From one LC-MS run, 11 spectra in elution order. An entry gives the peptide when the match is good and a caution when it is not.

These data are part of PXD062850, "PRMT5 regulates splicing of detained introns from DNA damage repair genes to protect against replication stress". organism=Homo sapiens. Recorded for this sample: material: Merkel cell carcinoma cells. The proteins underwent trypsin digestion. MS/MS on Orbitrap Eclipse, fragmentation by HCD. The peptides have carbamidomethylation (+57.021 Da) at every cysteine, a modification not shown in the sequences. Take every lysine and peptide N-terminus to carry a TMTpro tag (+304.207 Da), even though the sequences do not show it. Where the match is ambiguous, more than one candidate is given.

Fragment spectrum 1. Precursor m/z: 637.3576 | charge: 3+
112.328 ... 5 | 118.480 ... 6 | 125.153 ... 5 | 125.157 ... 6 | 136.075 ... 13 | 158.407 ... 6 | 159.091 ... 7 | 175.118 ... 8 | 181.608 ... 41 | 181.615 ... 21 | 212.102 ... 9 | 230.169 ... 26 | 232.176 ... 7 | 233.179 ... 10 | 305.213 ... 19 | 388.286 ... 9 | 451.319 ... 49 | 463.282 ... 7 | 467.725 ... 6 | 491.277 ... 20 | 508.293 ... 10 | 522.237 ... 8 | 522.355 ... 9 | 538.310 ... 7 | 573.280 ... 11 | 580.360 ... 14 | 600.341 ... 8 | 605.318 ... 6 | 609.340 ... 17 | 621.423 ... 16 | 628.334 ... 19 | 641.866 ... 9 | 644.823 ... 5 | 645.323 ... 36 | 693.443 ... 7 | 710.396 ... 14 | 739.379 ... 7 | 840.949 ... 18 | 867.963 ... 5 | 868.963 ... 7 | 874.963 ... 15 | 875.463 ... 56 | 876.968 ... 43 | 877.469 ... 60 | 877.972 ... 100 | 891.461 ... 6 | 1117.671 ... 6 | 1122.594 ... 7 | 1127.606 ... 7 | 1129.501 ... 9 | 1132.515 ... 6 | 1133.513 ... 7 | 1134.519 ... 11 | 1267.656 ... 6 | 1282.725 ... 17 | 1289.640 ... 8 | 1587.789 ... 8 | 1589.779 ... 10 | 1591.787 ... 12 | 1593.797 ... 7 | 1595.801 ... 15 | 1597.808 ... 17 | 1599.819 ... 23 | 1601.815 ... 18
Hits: {"GEHPGLSIGDVAK with a sodium ion in place of a proton (+21.982 Da) (unlocalised)": 0.90}
Assigned peaks: 451.32: y1, 522.36: y2, 621.42: y3, 508.29: y7++, 1282.73: y10, 641.87: y10++, 710.40: y11++, 491.28: b2, 628.33: b3, 1289.64: b10, 645.32: b10++, 463.28: a2, 600.34: a3, 305.21: cleaved tag

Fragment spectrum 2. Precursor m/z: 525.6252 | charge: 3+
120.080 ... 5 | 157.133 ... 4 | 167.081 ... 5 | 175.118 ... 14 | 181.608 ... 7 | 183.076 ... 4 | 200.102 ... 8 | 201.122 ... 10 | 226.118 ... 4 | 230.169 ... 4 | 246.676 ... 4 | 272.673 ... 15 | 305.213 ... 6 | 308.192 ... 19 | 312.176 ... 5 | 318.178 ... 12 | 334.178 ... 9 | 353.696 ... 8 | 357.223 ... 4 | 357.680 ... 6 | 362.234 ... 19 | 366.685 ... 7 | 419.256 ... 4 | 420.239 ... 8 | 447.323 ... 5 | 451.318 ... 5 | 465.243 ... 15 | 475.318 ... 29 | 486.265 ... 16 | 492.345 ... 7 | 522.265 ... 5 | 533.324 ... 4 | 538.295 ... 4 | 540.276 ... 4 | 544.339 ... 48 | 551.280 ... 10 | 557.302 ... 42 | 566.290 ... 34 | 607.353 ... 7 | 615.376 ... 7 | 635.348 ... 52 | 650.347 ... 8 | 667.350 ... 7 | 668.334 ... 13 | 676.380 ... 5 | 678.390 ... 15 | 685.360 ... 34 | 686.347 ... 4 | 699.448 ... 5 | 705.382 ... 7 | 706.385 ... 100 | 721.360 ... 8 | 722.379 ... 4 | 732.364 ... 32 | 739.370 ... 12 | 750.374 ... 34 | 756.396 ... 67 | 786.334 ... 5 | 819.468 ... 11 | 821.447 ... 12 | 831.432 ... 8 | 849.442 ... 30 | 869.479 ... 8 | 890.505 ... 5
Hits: {"GLCAIAQAES[Dehydrated]LR": 0.80, "GLCAIAQAE[Dehydrated]SLR": 0.05}
Assigned peaks under the best match: 175.12: y1, 357.22: y3, 486.27: y4, 557.30: y5, 685.36: y6, 756.40: y7, 869.48: y8, 362.23: b1, 475.32: b2, 635.35: b3, 706.39: b4, 819.47: b5, 890.51: b6, 540.28: y5-NH3, 667.35: y6-H2O, 668.33: y6-NH3, 334.18: y6-H2O++, 739.37: y7-NH3, 447.32: a2, 607.35: a3, 678.39: a4, 200.10: int AQ, 305.21: cleaved tag

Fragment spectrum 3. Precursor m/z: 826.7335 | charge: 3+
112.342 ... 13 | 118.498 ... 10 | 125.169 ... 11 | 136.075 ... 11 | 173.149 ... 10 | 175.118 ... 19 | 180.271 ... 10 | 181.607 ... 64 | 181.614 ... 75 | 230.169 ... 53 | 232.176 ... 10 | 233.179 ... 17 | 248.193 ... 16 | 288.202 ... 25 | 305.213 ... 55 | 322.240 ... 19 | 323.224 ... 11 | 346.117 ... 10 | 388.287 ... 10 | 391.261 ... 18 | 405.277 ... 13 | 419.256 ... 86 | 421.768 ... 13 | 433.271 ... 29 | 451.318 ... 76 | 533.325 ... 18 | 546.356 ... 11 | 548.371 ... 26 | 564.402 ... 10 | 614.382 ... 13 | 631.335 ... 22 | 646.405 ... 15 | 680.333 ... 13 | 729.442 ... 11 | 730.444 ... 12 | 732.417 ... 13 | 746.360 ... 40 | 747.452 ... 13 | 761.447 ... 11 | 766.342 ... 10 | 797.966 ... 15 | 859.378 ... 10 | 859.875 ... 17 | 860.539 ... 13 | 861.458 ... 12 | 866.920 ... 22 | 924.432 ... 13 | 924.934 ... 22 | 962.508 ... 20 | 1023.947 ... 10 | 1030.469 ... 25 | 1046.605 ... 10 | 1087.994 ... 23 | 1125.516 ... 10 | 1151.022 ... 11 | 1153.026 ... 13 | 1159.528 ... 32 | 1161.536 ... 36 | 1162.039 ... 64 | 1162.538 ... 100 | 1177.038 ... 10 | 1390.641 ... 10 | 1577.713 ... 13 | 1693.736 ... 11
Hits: {"NPDDITQEEYGEFYK plus a sodium ion in place of a proton (+21.982 Da), site not determined": 0.90}
Assigned peaks: 451.32: y1, 614.38: y2, 761.45: y3, 1390.64: y8, 866.92: y11++, 924.43: y12++, 1030.47: y14++, 419.26: b1, 631.34: b3, 746.36: b4, 391.26: a1, 136.08: imm Y, 305.21: cleaved tag, 924.93: y12++ M+1

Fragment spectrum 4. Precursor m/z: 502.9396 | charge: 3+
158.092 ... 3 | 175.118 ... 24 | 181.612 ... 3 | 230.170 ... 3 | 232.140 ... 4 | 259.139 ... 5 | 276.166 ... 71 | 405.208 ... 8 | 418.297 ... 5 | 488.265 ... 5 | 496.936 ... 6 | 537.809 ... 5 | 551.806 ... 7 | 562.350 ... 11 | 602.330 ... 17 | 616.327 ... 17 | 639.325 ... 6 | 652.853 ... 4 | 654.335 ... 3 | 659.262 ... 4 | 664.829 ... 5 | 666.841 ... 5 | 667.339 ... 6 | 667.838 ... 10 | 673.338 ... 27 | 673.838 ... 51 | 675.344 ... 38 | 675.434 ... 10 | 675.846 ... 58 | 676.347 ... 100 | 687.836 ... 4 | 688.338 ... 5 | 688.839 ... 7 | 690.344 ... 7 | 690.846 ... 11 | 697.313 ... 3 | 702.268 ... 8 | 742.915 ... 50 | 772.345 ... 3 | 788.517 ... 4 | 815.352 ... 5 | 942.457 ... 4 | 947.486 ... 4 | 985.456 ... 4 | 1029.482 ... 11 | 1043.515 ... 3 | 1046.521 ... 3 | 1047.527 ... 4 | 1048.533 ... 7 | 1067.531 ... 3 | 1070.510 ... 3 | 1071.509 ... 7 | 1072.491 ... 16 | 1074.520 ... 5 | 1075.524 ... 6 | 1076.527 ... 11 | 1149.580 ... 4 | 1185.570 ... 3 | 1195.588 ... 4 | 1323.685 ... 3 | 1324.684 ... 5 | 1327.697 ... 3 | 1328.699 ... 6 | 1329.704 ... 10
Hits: {"ISGLIYEETR and a sodium ion in place of a proton (+21.982 Da), position not fixed by the fragments": 0.90}
Assigned peaks: 175.12: y1, 276.17: y2, 405.21: y3, 418.30: b1, 562.35: b3, 675.43: b4, 788.52: b5, 158.09: y1-NH3, 259.14: y2-NH3, 702.27: y5-NH3, 815.35: y6-NH3, 985.46: y8-NH3, 1071.51: y9-H2O, 1072.49: y9-NH3, 496.94: parent-H2O+++

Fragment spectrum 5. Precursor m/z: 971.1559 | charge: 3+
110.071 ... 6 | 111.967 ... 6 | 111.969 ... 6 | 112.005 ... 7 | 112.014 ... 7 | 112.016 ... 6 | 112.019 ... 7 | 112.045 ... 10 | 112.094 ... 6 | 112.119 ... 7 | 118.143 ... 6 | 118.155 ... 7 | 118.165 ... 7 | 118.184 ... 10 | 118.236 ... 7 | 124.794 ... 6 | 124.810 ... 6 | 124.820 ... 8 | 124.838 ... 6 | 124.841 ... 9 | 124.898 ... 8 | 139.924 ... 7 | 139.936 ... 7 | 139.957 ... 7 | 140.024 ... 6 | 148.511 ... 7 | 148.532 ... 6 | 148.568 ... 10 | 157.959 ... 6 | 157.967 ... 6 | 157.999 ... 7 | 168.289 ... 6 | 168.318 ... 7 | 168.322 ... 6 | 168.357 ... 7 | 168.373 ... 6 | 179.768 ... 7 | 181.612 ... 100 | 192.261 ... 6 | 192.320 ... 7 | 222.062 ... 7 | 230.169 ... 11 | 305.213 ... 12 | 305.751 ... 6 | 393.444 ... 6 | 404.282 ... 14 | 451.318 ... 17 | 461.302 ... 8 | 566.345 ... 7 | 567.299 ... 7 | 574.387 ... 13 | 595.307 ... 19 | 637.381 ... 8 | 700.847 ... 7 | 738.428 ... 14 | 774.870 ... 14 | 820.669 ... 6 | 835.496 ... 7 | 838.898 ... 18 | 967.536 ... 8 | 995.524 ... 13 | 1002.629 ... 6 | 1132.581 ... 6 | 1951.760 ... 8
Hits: {"VGIFNCHGMGGNQVFSYTADK via the M+1 peak": 0.99}
Calculated mass: 2909.4450 Da
Bonds covered: 13 of 20
Assigned peaks: 451.32: y1, 566.35: y2, 637.38: y3, 738.43: y4, 404.28: b1, 461.30: b2, 574.39: b3, 835.50: b5, 995.52: b6, 1132.58: b7, 595.31: b8++, 774.87: b12++, 838.90: b13++, 967.54: a6, 110.07: imm H, 305.21: cleaved tag

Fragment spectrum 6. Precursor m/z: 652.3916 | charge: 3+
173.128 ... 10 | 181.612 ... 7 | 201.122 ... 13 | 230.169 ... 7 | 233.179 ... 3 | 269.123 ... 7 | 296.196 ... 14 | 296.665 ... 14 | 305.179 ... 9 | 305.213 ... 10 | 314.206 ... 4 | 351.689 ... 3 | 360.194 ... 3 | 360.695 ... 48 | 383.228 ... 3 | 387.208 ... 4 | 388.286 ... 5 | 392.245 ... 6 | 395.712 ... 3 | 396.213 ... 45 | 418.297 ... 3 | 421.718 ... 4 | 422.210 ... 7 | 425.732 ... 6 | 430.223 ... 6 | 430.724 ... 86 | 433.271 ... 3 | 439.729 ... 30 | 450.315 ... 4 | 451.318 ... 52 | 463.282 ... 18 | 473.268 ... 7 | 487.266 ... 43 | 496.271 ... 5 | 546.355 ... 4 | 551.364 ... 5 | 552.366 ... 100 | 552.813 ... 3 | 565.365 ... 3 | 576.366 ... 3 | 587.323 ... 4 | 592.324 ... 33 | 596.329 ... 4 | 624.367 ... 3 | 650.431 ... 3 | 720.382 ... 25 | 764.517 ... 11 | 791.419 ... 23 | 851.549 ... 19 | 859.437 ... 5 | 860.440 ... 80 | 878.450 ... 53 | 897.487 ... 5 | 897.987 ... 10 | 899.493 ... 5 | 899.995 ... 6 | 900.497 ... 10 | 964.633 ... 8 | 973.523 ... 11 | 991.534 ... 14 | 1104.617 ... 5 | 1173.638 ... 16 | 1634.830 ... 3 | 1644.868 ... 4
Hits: {"SAEQASILSLVTK": 0.99}
Calculated mass: 1954.1596 Da
Error: -3.4 ppm
Bonds covered: 11 of 12
Assigned peaks: 451.32: y1, 552.37: y2, 764.52: y4, 851.55: y5, 964.63: y6, 392.25: b1, 463.28: b2, 592.32: b3, 720.38: b4, 791.42: b5, 878.45: b6, 991.53: b7, 1104.62: b8, 860.44: b6-H2O, 973.52: b7-H2O, 1173.64: b9-H2O, 173.13: int SI-CO, 201.12: int SI, 296.20: int SIL-H2O, 314.21: int SIL, 305.21: cleaved tag

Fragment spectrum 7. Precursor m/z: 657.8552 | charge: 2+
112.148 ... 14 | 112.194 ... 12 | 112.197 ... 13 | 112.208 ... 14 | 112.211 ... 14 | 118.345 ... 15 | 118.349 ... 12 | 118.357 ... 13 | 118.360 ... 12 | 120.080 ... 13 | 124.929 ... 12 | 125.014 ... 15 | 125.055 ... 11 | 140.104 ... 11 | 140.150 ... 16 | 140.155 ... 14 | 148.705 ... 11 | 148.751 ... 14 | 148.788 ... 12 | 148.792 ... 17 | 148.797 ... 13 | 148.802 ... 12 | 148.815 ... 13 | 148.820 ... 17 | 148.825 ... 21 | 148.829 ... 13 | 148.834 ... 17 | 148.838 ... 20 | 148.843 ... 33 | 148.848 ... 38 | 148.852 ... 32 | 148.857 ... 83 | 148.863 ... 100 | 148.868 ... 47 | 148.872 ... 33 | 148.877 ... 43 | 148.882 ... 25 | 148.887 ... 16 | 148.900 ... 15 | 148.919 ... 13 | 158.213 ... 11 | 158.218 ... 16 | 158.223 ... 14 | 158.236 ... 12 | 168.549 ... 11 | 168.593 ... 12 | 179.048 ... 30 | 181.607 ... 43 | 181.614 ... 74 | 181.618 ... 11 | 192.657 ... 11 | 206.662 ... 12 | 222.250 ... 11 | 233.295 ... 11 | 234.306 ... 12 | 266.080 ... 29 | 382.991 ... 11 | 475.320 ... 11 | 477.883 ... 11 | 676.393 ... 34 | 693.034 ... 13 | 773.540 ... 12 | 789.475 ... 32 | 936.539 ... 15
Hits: {"GLSNLFLSC": 0.70, "something unlisted": 0.30}
Assigned peaks: 179.05: y1, 266.08: y2, 475.32: b2, 676.39: b4, 789.48: b5, 936.54: b6, 120.08: imm F

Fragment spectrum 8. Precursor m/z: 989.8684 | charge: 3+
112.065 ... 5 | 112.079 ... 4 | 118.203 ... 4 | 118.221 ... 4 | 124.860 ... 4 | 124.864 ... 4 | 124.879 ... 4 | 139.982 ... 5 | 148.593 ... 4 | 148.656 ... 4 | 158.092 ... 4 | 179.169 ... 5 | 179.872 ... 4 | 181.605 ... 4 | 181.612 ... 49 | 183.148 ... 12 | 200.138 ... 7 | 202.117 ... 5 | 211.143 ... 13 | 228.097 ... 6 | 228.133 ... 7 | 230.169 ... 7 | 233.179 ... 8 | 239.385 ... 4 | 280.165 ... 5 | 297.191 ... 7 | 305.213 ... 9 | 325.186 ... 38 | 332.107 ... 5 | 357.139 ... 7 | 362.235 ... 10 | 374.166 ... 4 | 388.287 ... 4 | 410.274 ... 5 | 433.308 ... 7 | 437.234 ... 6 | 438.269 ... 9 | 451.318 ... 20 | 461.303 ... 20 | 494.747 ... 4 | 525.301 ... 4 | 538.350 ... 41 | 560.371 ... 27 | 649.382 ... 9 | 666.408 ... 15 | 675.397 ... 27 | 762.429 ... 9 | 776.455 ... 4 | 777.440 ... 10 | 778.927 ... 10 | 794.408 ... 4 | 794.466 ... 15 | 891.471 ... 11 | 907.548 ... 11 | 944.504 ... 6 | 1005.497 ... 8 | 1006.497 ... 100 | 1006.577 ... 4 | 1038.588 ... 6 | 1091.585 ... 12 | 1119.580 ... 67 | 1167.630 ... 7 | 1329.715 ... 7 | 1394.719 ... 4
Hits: {"GVVDSEDLPLN[Deamidated]ISREMLQQSK": 0.65, "GVVDSEDLPLNISREMLQQSK via the M+1 peak": 0.25}
Assigned peaks under the best match: 451.32: y1, 538.35: y2, 666.41: y3, 794.47: y4, 907.55: y5, 1038.59: y6, 1167.63: y7, 362.24: b1, 461.30: b2, 560.37: b3, 675.40: b4, 762.43: b5, 891.47: b6, 1006.50: b7, 1119.58: b8, 1329.72: b10, 649.38: y3-NH3, 776.46: y4-H2O, 777.44: y4-NH3, 433.31: a2, 1091.59: a8, 183.15: int LP-CO, 211.14: int LP, 332.11: int DSE, 305.21: cleaved tag

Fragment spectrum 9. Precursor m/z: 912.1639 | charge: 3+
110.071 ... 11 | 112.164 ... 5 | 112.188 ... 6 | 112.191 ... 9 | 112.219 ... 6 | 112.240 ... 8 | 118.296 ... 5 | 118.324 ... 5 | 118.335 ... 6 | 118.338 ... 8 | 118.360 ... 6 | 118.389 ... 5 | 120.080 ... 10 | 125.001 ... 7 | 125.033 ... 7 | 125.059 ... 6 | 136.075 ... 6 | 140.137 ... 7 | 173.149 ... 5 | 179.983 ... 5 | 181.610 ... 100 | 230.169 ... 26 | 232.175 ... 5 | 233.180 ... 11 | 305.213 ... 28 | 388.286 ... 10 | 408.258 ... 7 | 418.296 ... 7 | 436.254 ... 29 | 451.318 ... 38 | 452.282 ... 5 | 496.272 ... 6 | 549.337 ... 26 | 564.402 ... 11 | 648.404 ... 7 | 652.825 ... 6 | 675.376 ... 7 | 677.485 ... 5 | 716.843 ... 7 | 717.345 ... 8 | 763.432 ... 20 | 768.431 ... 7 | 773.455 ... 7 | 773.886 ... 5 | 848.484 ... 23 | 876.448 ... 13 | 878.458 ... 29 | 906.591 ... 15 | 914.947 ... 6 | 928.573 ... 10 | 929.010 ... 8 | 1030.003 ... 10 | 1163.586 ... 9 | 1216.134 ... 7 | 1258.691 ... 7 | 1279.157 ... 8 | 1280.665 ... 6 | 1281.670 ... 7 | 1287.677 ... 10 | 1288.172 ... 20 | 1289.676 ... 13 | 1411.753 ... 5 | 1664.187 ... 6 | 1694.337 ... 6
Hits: {"MLVDDIGDVTITNDGATILK and a sodium ion in place of a proton (+21.982 Da), position not fixed by the fragments": 0.90}
Assigned peaks: 451.32: y1, 564.40: y2, 677.49: y3, 906.59: y6, 1258.69: y9, 929.01: y15++, 436.25: b1, 549.34: b2, 648.40: b3, 763.43: b4, 878.46: b5, 1163.59: b8, 408.26: a1, 305.21: cleaved tag

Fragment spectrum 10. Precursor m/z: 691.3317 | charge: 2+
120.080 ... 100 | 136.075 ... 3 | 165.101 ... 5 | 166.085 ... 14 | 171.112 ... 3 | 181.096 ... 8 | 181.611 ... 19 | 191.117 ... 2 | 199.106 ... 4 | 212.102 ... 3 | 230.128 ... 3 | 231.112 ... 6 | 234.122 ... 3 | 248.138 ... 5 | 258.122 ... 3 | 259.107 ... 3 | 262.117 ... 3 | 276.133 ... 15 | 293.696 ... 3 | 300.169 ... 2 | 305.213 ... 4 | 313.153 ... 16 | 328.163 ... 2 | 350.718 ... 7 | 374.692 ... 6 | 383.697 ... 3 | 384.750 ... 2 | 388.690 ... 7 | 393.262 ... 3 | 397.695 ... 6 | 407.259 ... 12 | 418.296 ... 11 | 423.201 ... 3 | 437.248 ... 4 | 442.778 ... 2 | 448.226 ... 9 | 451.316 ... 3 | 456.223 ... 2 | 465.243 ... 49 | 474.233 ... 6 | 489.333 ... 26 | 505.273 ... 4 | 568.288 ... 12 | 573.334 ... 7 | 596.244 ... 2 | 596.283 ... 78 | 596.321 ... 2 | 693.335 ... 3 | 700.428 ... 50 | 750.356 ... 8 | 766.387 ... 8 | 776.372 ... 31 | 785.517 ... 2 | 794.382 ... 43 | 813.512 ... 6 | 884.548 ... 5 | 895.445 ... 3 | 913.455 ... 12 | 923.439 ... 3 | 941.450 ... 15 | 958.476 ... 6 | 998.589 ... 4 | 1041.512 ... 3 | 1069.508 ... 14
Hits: {"CMPTFQFF": 0.99}
Calculated mass: 1380.6531 Da
Error: -3.1 ppm
Bonds covered: 7 of 7
Assigned peaks: 166.09: y1, 313.15: y2, 465.24: b1, 596.28: b2, 693.34: b3, 794.38: b4, 941.45: b5, 1069.51: b6, 423.20: y3-H2O, 776.37: b4-H2O, 923.44: b5-H2O, 437.25: a1, 568.29: a2, 766.39: a4, 913.46: a5, 1041.51: a6, 171.11: int PT-CO, 181.10: int PT-H2O, 199.11: int PT, 248.14: int FQ-CO, 276.13: int FQ, 474.23: int PTFQ, 120.08: imm F, 305.21: cleaved tag

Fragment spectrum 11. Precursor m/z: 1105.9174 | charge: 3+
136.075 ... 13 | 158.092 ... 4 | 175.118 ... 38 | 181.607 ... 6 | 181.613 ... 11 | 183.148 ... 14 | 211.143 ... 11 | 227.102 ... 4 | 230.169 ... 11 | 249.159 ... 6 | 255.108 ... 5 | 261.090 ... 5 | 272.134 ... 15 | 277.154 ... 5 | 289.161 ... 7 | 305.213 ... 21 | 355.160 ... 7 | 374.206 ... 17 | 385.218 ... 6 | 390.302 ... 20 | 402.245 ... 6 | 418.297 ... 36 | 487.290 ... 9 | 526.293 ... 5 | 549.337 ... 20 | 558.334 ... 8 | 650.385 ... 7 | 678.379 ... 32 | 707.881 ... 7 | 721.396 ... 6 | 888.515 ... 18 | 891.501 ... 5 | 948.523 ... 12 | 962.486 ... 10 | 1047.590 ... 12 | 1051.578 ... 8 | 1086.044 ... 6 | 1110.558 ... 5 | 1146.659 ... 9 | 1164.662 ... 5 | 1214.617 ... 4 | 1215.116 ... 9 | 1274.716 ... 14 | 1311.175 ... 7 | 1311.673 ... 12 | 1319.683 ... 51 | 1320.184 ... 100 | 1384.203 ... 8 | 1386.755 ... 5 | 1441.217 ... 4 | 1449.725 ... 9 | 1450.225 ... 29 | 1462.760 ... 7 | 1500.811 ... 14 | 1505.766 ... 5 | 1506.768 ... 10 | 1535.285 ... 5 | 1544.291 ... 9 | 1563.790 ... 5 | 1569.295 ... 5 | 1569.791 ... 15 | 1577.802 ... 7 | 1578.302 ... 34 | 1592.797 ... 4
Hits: {"LMEPIYLVEIQCPEQVVGGIYGVLNR with a sodium ion in place of a proton (+21.982 Da); the site is not settled": 0.90}
Assigned peaks: 175.12: y1, 289.16: y2, 402.25: y3, 558.33: y5, 721.40: y6, 891.50: y8, 948.52: y9, 1047.59: y10, 1146.66: y11, 1274.72: y12, 1500.81: y14, 1214.62: y21++, 1319.68: y23++, 1384.20: y24++, 1449.73: y25++, 418.30: b1, 549.34: b2, 678.38: b3, 888.52: b5, 1051.58: b6, 1164.66: b7, 158.09: y1-NH3, 272.13: y2-NH3, 385.22: y3-NH3, 1311.18: y23-NH3++, 1441.22: y25-NH3++, 390.30: a1, 650.39: a3, 183.15: int PI-CO, 211.14: int PI, 227.10: int EP, 249.16: int IY-CO, 261.09: int ME, 277.15: int IY, 355.16: int PEQ, 374.21: int PIY, 487.29: int PIYL, 136.08: imm Y, 305.21: cleaved tag, 1215.12: y21++ M+1, 1311.67: y23-NH3++ M+1, 1320.18: y23++ M+1, 1450.23: y25++ M+1